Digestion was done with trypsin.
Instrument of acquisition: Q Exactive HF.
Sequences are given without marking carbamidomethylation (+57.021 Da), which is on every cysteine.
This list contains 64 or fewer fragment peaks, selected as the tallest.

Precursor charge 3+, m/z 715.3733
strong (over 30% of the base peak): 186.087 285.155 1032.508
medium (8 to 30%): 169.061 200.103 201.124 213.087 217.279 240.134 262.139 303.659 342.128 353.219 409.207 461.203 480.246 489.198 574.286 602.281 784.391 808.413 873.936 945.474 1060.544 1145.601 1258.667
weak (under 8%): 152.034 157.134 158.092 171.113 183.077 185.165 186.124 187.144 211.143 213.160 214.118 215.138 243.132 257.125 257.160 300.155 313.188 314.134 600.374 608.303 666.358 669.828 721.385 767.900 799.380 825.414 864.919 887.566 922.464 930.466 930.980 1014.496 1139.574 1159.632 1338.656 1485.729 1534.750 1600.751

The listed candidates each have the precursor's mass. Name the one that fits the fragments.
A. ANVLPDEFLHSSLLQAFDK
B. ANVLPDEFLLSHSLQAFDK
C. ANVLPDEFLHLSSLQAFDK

The answer is ANVLPDEFLLSHSLQAFDK, option B. Matches (b and y ions) = 13 for A, 16 for B and 14 for C.

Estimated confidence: high, 99%
Fragment ions: a2 = 158.092 | b2-NH3 = 169.061 | VL-CO internal = 185.165 | b2 = 186.087 | NV-CO internal = 186.124 | QA internal = 200.103 | LS internal = 201.124 | LP internal = 211.143 | PD internal = 213.087 | VL internal = 213.160 | NV internal = 214.118 | a3 = 257.160 | y2 = 262.139 | b3 = 285.155 | LQA internal = 313.188 | PDE internal = 342.128 | y3 = 409.207 | y4 = 480.246 | PDEF internal = 489.198 | PDEFL internal = 602.281 | y5 = 608.303 | y6 = 721.385 | y13++ = 767.900 | y7 = 808.413 | y14++ = 825.414 | y15-H2O++ = 864.919 | y15++ = 873.936 | y16++ = 930.466 | y8 = 945.474 | y9-H2O = 1014.496 | y9 = 1032.508 | y10 = 1145.601 | y11 = 1258.667